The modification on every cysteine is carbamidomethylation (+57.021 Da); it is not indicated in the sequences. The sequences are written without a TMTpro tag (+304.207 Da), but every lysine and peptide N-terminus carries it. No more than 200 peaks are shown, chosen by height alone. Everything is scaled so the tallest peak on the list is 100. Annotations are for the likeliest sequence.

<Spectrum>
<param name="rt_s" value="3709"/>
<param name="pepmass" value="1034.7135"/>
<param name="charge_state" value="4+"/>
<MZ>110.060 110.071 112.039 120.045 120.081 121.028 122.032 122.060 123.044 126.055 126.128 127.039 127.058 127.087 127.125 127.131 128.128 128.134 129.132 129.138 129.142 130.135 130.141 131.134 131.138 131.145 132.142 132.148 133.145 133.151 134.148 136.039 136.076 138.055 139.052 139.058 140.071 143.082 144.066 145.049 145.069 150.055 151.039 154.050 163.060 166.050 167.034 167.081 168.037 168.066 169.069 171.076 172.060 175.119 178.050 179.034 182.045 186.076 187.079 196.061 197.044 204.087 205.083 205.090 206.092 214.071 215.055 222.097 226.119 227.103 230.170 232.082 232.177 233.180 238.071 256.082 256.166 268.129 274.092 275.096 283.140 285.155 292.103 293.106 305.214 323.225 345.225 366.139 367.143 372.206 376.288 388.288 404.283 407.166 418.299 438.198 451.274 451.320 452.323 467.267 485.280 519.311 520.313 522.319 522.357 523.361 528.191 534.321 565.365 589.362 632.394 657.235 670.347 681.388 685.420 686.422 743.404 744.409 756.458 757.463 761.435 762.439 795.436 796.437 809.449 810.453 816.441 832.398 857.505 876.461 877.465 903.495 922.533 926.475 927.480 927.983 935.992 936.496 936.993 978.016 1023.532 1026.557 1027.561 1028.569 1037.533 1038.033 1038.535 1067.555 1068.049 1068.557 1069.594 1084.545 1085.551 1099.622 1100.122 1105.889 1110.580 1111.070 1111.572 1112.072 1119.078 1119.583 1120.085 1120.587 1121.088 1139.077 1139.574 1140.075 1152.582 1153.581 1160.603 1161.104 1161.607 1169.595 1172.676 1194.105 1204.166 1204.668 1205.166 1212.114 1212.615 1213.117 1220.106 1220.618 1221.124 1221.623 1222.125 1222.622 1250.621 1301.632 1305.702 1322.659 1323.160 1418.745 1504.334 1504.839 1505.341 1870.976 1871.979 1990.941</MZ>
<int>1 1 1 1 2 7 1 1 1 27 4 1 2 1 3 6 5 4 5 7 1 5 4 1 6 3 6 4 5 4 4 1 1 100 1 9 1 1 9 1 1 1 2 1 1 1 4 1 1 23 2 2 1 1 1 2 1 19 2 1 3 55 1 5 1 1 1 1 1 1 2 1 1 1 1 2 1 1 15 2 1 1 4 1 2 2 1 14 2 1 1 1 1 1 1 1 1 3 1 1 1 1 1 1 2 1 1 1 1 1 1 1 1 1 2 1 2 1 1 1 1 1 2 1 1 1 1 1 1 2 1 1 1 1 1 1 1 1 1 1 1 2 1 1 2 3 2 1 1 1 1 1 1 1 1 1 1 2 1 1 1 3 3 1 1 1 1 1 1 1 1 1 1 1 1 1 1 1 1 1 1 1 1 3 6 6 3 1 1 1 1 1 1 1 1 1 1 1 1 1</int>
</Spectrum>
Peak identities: immonium F 120.081 | reporter ion 126.128 | reporter ion 127.125 | reporter ion 127.131 | reporter ion 128.128 | reporter ion 128.134 | reporter ion 129.132 | reporter ion 129.138 | reporter ion 129.142 | reporter ion 130.135 | reporter ion 130.141 | reporter ion 131.134 | reporter ion 131.138 | reporter ion 131.145 | reporter ion 132.142 | reporter ion 132.148 | reporter ion 133.145 | reporter ion 133.151 | reporter ion 134.148 | oxonium HexNAc fragment 138.055 | oxonium HexNAc fragment 13C 139.058 | oxonium HexNAc fragment 144.066 | oxonium HexNAc fragment 13C 145.069 | oxonium HexNAc-2H2O 168.066 | oxonium HexNAc-2H2O 13C 169.069 | oxonium HexNAc-H2O 186.076 | oxonium HexNAc-H2O 13C 187.079 | oxonium HexNAc 204.087 | oxonium HexNAc 13C 205.090 | oxonium HexNAc 13C2 206.092 | tag ion 305.214 | oxonium HexHexNAc 366.139 | oxonium HexHexNAc 13C 367.143 | b1 404.283 | y1 451.320 | y1 13C 452.323 | b2 519.311 | b2 13C 520.313 | y2 522.357 | y2 13C 523.361 | oxonium Hex2HexNAc 528.191 | y3 685.420 | y3 13C 686.422 | y4 756.458 | y4 13C 757.463 | b5 876.461 | b5 13C 877.465 | Y0^2 1119.078 | Y0^2 13C 1119.583 | Y0^2 13C2 1120.085 | Y0^2 13C3 1120.587 | Y1^2 1220.618 | Y1^2 13C 1221.124 | Y1^2 13C2 1221.623 | Y1^2 13C3 1222.125
Shortlist:
  VDLEDFENNTAYAK with an N-glycan of about 1899 Da, composition not settled - 90%
Observed mass: 4134.825 Da

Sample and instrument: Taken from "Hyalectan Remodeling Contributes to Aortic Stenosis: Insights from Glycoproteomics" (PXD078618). The specimen is from Homo sapiens. Sample conditions: material: aortic valve leaflet; extract: guanidine HCl extract, glycopeptide enriched (HILIC-Z); multiplexed groups: control valve, noncalcified and calcified regions of diseased valve, pooled reference. Proteins were cut into peptides with trypsin. The mass spectrometer used was Orbitrap Ascend, with HCD as the fragmentation method.